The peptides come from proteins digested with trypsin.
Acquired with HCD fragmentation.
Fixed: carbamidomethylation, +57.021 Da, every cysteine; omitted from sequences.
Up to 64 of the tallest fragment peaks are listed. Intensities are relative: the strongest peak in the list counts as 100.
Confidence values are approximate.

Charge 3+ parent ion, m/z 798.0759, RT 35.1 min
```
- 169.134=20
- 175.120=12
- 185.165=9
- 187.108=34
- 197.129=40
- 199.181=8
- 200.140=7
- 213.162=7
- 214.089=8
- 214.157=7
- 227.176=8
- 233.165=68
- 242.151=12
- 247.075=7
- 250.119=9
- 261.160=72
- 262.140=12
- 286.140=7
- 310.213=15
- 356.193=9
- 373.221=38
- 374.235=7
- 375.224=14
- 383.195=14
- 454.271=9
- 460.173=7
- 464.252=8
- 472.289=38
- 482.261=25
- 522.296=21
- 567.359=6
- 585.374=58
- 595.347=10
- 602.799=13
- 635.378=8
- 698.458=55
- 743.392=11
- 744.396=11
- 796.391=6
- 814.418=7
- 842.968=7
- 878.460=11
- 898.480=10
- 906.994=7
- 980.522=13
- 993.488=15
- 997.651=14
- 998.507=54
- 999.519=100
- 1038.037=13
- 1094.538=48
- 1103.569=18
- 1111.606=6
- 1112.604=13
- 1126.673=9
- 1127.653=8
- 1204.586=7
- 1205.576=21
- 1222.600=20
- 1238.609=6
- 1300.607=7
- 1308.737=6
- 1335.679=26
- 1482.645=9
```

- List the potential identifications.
  SVMDFQEEDGKESIVIIVPTR - 0.99

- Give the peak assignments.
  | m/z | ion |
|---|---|
| 175.120 | y1 |
| 187.108 | b2 |
| 310.213 | internal IVP |
| 356.193 | y3-NH3 |
| 373.221 | y3 |
| 472.289 | y4 |
| 567.359 | y5-H2O |
| 585.374 | y5 |
| 698.458 | y6 |
| 842.968 | y15²⁺ |
| 898.480 | y16-NH3²⁺ |
| 906.994 | y16²⁺ |
| 980.522 | y17²⁺ |
| 997.651 | y9 |
| 1038.037 | y18²⁺ |
| 1103.569 | y19²⁺ |
| 1126.673 | y10 |
Looks chimeric with: IFLQTDNEIFIDK, 2+, precursor 798.42. Ions: b2 261.160, y2 262.140, y3 375.224, y4 522.296, y5 635.378, y7 878.460, y8 993.488, y9 1094.538, y10 1222.600, y11 1335.679